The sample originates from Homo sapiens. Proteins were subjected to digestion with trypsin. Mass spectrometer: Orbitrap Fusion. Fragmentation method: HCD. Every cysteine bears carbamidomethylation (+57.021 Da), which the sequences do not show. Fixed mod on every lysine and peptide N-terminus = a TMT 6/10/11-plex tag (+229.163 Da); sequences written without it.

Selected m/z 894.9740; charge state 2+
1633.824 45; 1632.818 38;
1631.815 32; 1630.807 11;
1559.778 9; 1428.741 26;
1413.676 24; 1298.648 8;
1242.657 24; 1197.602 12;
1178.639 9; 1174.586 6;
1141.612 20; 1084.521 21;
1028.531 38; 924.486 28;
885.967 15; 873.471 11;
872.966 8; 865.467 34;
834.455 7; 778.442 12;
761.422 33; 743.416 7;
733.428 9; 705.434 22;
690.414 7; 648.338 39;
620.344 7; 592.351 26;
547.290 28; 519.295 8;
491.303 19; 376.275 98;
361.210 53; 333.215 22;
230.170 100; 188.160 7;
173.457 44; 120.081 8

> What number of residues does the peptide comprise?
Its length is 10 residues.

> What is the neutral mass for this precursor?
1787.933 Da; that is (m/z − 1.00728) times 2.

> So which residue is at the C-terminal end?
K, that is, lysine.

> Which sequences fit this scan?
MWTLYCLTDK, firm, 99%

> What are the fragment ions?
mz,ion
376.275,y(1)
491.303,y(2)
592.351,y(3)
705.434,y(4)
865.467,y(5)
1028.531,y(6)
1141.612,y(7)
1242.657,y(8)
1428.741,y(9)
361.210,b(1)
547.290,b(2)
648.338,b(3)
761.422,b(4)
924.486,b(5)
1084.521,b(6)
1197.602,b(7)
1298.648,b(8)
1413.676,b(9)
743.416,b(4)-H2O
333.215,a(1)
519.295,a(2)
620.344,a(3)
733.428,a(4)
885.967,prec-H2O(2+)
230.170,intact tag

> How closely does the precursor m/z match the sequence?
Expected m/z 894.9751; deviation -1.2 ppm.